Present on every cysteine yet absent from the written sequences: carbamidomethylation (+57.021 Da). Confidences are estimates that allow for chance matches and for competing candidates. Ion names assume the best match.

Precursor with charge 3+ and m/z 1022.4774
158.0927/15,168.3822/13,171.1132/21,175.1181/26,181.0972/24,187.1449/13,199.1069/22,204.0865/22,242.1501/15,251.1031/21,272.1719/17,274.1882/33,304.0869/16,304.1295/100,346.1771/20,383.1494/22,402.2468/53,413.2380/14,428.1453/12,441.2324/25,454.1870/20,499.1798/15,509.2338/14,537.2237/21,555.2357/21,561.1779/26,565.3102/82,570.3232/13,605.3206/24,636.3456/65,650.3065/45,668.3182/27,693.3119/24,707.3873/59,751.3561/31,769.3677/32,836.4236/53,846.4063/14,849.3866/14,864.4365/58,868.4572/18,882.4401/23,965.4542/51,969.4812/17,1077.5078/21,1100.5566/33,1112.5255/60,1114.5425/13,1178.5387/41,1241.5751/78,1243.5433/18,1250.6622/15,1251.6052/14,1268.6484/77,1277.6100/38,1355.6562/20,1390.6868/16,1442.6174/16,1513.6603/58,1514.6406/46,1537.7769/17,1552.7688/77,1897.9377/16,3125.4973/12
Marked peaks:
158.09 y1-NH3
171.11 PT-CO internal
175.12 y1
181.10 PT-H2O internal
199.11 PT internal
274.19 y2
383.15 b3
402.25 y3
441.23 PTIE internal
454.19 b4
537.22 b5-H2O
555.24 b5
565.31 y4
636.35 y5
650.31 b6-H2O
668.32 b6
707.39 y6
751.36 b7-H2O
769.37 b7
836.42 y7
864.44 b8-H2O
882.44 b8
965.45 y8
969.48 b9
1112.53 y9
1241.58 y10
1442.62 b13
1513.66 b14
1552.77 y13
Suggested sequence: NHMATITISNDEDAPTIEFEEAAYQVR
Confidence: high, 99%
Mods: none | Chemical formula: C131H201N35O48S | Precursor error: +0.6 ppm | Bonds covered: 19 of 26 | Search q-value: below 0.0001 | Source protein: Fraser extracellular matrix complex subunit 1 (FRAS1, F1N740) | Residues: 3024-3050 | Species: Bos taurus

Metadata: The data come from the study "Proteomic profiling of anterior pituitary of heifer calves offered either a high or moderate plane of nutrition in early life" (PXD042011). This one is from Bos taurus. Sample details: material: anterior pituitary; time: 21 weeks of age. Proteins were digested with trypsin. Tandem mass spectra were obtained on Q Exactive HF by means of HCD fragmentation.